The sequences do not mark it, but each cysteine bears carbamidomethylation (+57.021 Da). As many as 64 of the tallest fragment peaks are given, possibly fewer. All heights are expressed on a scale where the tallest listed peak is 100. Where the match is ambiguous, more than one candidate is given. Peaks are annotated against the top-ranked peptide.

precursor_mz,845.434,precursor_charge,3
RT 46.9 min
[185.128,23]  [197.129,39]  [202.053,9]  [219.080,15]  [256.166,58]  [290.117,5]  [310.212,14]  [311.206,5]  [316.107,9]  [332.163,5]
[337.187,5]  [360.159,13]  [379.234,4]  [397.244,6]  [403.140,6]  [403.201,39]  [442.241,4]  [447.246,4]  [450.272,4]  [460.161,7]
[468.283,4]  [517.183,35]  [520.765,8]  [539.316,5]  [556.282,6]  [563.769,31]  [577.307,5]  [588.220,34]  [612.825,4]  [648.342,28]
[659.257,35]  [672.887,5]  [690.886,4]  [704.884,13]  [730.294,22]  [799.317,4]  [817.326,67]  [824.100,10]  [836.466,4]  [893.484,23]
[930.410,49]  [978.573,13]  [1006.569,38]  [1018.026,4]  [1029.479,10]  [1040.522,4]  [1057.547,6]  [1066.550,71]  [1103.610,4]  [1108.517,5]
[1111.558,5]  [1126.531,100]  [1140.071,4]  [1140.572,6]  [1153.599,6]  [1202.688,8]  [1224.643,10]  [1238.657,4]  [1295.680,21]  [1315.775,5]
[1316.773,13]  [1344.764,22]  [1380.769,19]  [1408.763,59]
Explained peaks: 1126.531 (y12), 1066.550 (y22++), 817.326 (y9), 1408.763 (b14), 256.166 (b3), 930.410 (y10), 403.201 (b4), 197.129 (int. PV), 659.257 (y7), 517.183 (y5), 588.220 (y6), 563.769 (y12++), 648.342 (b13++), 185.128 (b2), 730.294 (y8), 1344.764 (b14-CH4SO), 1295.680 (b13), 1380.769 (a14), 219.080 (int. AM(+15.99)), 310.212 (int. IPV), 704.884 (b14++), 824.100 (p-CH4SO+++), 1029.479 (y11), 316.107 (y2), 460.161 (y4), 1057.547 (y22-H2O++), 403.140 (y3), 1140.572 (y23++ isotope), 397.244 (int. PVIS), 539.316 (int. PVISAA), 1108.517 (y12-H2O), 332.163 (int. LAM(+15.99)), 468.283 (int. PSIGI), 799.317 (y9-H2O), 1018.026 (y21++), 442.241 (int. PTSR), 1140.071 (y23++), 1238.657 (b12)
ID: ALAM(+15.99)PTSRPPSIGIPVISAAAGGSCH
Estimated confidence: high
Calculated mass: 2533.2781 Da | Intensity explained: 81% | Bond coverage: 17 of 25 | Source protein: Hydrogenase expression/formation protein HoxO (hoxO, P31910) | Residues: 136-161 | Species: Cupriavidus necator | Stretches of unproven order: A1-L2, T6-I12, C25-H26

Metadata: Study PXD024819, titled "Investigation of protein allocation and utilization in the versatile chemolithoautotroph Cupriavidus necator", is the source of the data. The sample under study is from Cupriavidus necator H16. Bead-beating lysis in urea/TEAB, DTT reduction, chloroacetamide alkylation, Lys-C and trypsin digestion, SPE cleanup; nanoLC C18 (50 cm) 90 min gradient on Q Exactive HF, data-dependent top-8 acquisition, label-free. Sample conditions: strain: H16 (DSM 428); genome: GCA_000009285.2; material: whole cells; setting: chemostat steady state; medium: minimal medium, ammonium limitation (fructose carbon source); dilution rate: 0.20 per hour. The proteins were cleaved with trypsin. Spectra from Q Exactive HF, fragmentation method HCD.